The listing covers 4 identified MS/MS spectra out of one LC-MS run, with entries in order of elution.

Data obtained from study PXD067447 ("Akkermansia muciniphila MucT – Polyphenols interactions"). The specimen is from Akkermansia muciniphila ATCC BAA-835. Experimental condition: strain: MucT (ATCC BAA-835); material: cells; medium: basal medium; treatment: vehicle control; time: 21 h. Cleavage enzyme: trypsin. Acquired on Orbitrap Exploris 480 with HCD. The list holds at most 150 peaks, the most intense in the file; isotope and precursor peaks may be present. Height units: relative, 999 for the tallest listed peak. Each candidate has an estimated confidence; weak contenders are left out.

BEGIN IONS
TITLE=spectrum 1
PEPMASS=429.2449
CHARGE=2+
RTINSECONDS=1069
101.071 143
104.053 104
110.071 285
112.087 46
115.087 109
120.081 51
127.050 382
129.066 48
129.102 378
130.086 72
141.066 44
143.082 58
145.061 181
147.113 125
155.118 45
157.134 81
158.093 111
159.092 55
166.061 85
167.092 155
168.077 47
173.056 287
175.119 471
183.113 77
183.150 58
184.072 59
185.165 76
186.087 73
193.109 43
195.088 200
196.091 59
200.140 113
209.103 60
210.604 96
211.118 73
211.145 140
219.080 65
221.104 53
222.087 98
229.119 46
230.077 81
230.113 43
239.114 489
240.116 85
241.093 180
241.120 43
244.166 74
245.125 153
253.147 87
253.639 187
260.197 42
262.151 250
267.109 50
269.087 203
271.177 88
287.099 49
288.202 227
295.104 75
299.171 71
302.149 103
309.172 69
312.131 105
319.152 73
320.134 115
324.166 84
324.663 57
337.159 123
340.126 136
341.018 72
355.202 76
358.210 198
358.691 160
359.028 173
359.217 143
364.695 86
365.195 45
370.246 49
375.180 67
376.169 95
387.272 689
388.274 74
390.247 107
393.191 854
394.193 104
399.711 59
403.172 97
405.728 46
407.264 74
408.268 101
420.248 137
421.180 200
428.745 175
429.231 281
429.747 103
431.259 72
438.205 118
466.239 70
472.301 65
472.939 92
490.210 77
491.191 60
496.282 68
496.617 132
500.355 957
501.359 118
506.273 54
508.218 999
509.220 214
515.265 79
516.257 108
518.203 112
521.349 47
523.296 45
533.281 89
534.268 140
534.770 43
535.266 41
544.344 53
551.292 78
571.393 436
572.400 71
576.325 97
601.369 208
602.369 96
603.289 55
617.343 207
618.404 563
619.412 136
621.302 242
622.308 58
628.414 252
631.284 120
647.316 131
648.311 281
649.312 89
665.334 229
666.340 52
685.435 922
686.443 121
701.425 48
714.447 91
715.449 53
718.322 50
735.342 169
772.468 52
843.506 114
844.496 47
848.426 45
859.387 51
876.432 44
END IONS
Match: GDGGALVIR (prob. 0.99)
Annotation: y(4) = 500.355 | y(7) = 685.435 | y(3) = 387.272 | y(1) = 175.119 | y(5) = 571.393 | b(2) = 173.056 | y(6) = 628.414 | y(2) = 288.202 | b(4)-H2O = 269.087 | a(2) = 145.061 | b(5)-H2O = 340.126 | y(7) isotope = 686.443 | y(4) isotope = 501.359 | y(1)-NH3 = 158.093 | y(2)-NH3 = 271.177 | b(3) = 230.077 | y(3) isotope = 388.274 | internal-GGA = 186.087 | y(5) isotope = 572.400 | internal-GGAL = 299.171 | b(4) = 287.099 | y(3)-NH3 = 370.246 | imm. R-NH3 = 112.087
Looks chimeric with: QAHTLNIDMSR (3+), giving y(2) = 262.151 | y(3) = 393.191 | y(4) = 508.218 | b(5) = 551.292 | y(5) = 621.302 | b(6) = 665.334 | y(6) = 735.342 | y(7) = 848.426

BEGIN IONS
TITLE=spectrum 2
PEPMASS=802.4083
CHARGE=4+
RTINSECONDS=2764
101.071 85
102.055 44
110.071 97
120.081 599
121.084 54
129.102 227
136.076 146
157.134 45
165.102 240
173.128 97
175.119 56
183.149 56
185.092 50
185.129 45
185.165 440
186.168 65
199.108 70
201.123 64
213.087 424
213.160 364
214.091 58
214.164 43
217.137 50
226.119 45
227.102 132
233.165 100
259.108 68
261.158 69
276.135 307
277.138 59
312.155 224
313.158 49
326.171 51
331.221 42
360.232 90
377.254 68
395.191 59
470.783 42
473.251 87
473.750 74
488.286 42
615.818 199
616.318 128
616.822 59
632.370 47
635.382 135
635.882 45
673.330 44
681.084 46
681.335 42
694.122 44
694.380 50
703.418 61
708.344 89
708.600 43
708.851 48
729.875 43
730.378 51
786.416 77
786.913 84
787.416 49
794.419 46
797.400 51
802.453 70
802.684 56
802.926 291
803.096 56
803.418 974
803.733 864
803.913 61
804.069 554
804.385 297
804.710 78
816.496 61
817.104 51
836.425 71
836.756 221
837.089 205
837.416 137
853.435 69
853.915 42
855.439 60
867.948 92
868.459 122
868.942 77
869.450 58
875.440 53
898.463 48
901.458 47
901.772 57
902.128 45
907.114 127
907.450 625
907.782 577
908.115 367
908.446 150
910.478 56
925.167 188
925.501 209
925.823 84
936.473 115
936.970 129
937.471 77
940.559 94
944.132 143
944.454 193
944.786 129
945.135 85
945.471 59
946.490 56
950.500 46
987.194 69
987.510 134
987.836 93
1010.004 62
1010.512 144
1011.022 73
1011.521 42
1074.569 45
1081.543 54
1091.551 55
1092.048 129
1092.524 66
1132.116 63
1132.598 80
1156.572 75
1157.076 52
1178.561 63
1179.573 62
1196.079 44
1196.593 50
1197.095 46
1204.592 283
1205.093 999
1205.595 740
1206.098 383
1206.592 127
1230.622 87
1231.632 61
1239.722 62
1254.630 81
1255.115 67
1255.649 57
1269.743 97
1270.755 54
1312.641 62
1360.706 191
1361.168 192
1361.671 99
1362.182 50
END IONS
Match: VIFQPDVPEYFHYILDGVEPEMKERR (prob. 0.99)
Annotation: imm. F = 120.081 | a(2) = 185.165 | b(2) = 213.160 | y(19)(2+) = 1204.592 | internal-PDV = 312.155 | y(10)(2+) = 615.818 | imm. Y = 136.076 | y(16)(2+) isotope = 1010.512 | y(17)(2+) isotope = 1092.048 | y(15)(2+) isotope = 936.970 | y(10)(2+) isotope = 616.318 | y(22)(3+) = 907.114 | y(15)(2+) = 936.473 | imm. H = 110.071 | y(14)(2+) = 867.948 | b(3) = 360.232 | y(10) = 1230.622 | y(7)(2+) = 473.251 | imm. Q = 101.071 | y(13)(2+) isotope = 786.913 | y(15)(2+) 2nd isotope = 937.471 | y(13)(2+) = 786.416 | y(9)-NH3 = 1156.572 | y(7)(2+) isotope = 473.750 | y(16)(2+) 2nd isotope = 1011.022 | y(20)(3+) = 836.425 | a(2) isotope = 186.168 | y(16)(2+) = 1010.004 | y(10) isotope = 1231.632 | y(10)(2+) 2nd isotope = 616.822 | y(1) = 175.119 | y(17)(2+) = 1091.551 | imm. F isotope = 121.084 | internal-VPE = 326.171 | y(12)(2+) isotope = 730.378 | internal-PDV isotope = 313.158 | y(13)(2+) 2nd isotope = 787.416 | imm. E = 102.055 | y(19)-NH3(2+) = 1196.079 | y(11)(2+) = 673.330 | b(2) isotope = 214.164 | y(12)(2+) = 729.875 | b(4) = 488.286 | y(2) = 331.221 | y(16)(2+) 3rd isotope = 1011.521

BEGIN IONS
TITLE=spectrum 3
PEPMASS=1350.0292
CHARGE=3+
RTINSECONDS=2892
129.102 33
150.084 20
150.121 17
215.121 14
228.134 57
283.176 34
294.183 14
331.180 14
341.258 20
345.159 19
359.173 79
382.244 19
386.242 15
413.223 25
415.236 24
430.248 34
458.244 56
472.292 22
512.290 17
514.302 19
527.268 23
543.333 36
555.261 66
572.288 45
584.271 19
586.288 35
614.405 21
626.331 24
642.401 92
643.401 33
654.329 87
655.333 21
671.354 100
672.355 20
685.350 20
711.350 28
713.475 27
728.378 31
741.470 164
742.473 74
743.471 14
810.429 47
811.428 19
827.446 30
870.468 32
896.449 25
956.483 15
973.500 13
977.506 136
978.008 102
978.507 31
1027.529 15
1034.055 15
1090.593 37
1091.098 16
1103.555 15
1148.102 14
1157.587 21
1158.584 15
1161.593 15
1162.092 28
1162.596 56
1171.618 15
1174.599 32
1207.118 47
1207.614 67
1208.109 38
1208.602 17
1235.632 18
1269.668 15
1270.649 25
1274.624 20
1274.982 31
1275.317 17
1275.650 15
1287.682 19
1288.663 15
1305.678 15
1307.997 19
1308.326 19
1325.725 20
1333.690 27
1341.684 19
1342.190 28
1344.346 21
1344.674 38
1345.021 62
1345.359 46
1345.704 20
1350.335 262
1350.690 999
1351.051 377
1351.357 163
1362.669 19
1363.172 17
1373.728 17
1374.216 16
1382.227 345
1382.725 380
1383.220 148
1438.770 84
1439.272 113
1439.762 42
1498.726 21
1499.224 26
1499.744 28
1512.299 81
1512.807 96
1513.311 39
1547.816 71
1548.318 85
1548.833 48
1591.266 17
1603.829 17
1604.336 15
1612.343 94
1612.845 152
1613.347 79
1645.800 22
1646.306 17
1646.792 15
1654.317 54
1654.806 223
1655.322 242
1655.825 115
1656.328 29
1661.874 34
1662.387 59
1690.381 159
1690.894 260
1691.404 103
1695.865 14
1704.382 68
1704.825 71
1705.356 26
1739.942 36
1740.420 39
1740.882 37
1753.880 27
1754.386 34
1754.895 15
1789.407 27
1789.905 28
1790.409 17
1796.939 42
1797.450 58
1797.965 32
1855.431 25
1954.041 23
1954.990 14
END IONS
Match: KVLMAVVPVDTVHMDVRPDTAEGFDALRSLAEYFQK (prob. 0.90)
Annotation: b(7) = 741.470 | b(6) = 642.401 | b(7) isotope = 742.473 | y(21)(2+) isotope = 1207.614 | b(4)-NH3(2+) = 228.134 | y(29)(2+) = 1654.317 | y(21)(2+) = 1207.118 | parent-NH3(3+) isotope = 1344.674 | y(21)(2+) 2nd isotope = 1208.109 | b(5) = 543.333 | b(6) isotope = 643.401 | y(1)-H2O = 129.102 | a(7) = 713.475 | y(26)(2+) isotope = 1499.224 | y(29)-NH3(2+) = 1645.800 | b(4) = 472.292 | y(20)(2+) = 1157.587 | y(26)(2+) = 1498.726 | parent-NH3(3+) = 1344.346 | a(6) = 614.405 | y(11) = 1325.725 | b(3) = 341.258 | y(21)(2+) 3rd isotope = 1208.602 | y(29)-NH3(2+) isotope = 1646.306 | b(7) 2nd isotope = 743.471 | y(17)(2+) = 973.500

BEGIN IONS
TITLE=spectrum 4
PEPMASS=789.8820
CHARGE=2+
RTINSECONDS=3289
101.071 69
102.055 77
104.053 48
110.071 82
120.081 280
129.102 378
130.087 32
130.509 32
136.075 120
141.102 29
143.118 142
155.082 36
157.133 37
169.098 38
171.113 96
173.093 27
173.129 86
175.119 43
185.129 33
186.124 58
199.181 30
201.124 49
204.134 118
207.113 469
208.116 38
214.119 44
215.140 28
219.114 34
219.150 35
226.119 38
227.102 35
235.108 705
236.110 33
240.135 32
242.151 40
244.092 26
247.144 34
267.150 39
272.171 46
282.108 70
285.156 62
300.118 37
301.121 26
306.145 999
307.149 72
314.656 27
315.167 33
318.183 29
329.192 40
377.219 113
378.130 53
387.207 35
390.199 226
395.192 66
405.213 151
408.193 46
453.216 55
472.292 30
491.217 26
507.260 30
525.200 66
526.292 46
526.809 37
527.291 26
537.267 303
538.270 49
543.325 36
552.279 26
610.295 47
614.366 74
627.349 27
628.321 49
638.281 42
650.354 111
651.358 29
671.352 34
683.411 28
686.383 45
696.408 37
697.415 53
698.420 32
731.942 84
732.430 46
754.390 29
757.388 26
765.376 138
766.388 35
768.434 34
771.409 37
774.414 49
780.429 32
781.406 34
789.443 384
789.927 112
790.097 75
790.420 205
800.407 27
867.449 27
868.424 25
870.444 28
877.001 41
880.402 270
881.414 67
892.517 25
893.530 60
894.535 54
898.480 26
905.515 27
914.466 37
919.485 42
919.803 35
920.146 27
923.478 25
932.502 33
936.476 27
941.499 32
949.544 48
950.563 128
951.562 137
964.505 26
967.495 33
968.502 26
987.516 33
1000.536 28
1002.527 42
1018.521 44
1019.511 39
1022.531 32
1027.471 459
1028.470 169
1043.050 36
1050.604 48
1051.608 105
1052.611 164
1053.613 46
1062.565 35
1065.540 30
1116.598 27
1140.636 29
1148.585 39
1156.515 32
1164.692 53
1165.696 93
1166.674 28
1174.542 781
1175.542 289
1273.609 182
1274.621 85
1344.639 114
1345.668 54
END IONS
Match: SFAVFFDDIFGEGK (prob. 0.99)
Annotation: b(3) = 306.145 | y(10) = 1174.542 | b(2) = 235.108 | a(2) = 207.113 | y(9) = 1027.471 | y(1)-H2O = 129.102 | y(5) = 537.267 | y(10) isotope = 1175.542 | imm. F = 120.081 | y(8) = 880.402 | y(4) = 390.199 | y(11) = 1273.609 | y(9) isotope = 1028.470 | b(4) = 405.213 | internal-AV-CO = 143.118 | y(7) = 765.376 | y(2) = 204.134 | y(12) = 1344.639 | a(4) = 377.219 | y(6) = 650.354 | internal-AV = 171.113 | y(11) isotope = 1274.621 | imm. E = 102.055 | b(3) isotope = 307.149 | internal-FFDD = 525.200 | y(2)-H2O = 186.124 | internal-FDD = 378.130 | y(5) isotope = 538.270 | a(2) isotope = 208.116 | internal-VF-CO = 219.150 | b(4)-H2O = 387.207 | internal-FA = 219.114 | internal-VF = 247.144 | b(2) isotope = 236.110 | y(3)-H2O = 315.167 | y(1)-NH3 = 130.087 | y(6) isotope = 651.358 | internal-FAV = 318.183 | b(5) = 552.279 | internal-GEG = 244.092 | internal-FDDI = 491.217